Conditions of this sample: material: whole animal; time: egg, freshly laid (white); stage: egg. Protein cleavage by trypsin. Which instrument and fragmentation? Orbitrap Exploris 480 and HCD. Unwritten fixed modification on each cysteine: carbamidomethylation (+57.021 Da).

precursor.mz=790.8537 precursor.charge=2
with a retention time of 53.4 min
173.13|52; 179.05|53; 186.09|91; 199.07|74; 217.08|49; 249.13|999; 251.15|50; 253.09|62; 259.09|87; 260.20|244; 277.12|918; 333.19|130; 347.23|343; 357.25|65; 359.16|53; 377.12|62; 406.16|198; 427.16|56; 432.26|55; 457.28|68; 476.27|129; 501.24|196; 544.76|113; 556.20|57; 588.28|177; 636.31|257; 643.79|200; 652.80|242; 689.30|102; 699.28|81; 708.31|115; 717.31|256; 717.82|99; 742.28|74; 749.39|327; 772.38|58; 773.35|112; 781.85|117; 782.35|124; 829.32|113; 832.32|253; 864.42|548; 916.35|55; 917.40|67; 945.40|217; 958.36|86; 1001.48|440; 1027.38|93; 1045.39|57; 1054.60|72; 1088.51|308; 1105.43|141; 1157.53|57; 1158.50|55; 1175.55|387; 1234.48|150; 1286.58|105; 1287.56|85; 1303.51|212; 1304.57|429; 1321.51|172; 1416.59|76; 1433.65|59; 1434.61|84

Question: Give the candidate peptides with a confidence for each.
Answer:
* FEESSHDLCESLK [99%]

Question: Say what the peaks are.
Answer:
* 260.20 = y2+
* 347.23 = y3+
* 476.27 = y4+
* 636.31 = y5+
* 749.39 = y6+
* 864.42 = y7+
* 1001.48 = y8+
* 501.24 = y8++
* 1088.51 = y9+
* 544.76 = y9++
* 1175.55 = y10+
* 588.28 = y10++
* 652.80 = y11++
* 277.12 = b2+
* 406.16 = b3+
* 832.32 = b7+
* 945.40 = b8+
* 1105.43 = b9+
* 1234.48 = b10+
* 1321.51 = b11+
* 1157.53 = y10-H2O+
* 1286.58 = y11-H2O+
* 1287.56 = y11-NH3+
* 643.79 = y11-H2O++
* 708.31 = y12-H2O++
* 699.28 = b6-H2O+
* 1303.51 = b11-H2O+
* 1416.59 = b12-H2O+
* 249.13 = a2+
* 917.40 = a8+
* 781.85 = p-H2O++
* 782.35 = p-NH3++
* 199.07 = internal-ES-H2O
* 217.08 = internal-ES
* 253.09 = internal-HD
* 259.09 = internal-EE
* 377.12 = internal-CES
* 427.16 = internal-SSHD